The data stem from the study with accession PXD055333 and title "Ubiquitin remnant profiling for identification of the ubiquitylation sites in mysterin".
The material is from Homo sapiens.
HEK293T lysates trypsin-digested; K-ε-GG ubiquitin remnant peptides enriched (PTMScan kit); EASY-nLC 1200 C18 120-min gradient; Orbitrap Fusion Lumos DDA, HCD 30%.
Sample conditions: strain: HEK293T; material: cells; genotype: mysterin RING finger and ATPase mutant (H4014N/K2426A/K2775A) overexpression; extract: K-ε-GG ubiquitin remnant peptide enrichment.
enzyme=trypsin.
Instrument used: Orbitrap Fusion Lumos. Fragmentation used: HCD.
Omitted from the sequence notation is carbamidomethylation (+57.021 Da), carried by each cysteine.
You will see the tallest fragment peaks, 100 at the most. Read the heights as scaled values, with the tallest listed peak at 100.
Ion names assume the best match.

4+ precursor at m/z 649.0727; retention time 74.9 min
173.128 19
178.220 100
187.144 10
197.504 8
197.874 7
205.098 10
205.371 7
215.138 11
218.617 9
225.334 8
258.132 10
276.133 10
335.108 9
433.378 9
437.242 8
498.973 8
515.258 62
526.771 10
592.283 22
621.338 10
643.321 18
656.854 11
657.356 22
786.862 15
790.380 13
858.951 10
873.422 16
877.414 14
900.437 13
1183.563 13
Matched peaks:
y4 515.258
y4++ 258.132
y5 +Q 643.321
y6 +F 790.380
y7 +S 877.414
b8++ 526.771
b10++ +LF 656.854
First choice: LK(+114.04)EHLTESLFFEQSFQPENR
Confidence: high
Modifications: a diglycine remnant of ubiquitin on K2
Molecular formula: C116H173N31O37
Monoisotopic mass: 2592.2609 Da
Mass error: +0.3 ppm
Explained intensity: 28%
Backbone bonds with an ion: 6 of 19
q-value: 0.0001
Protein: Motile sperm domain-containing protein 1 (MOSPD1, Q9UJG1)
Location: 133-152
Measured neutral mass: 2592.262 Da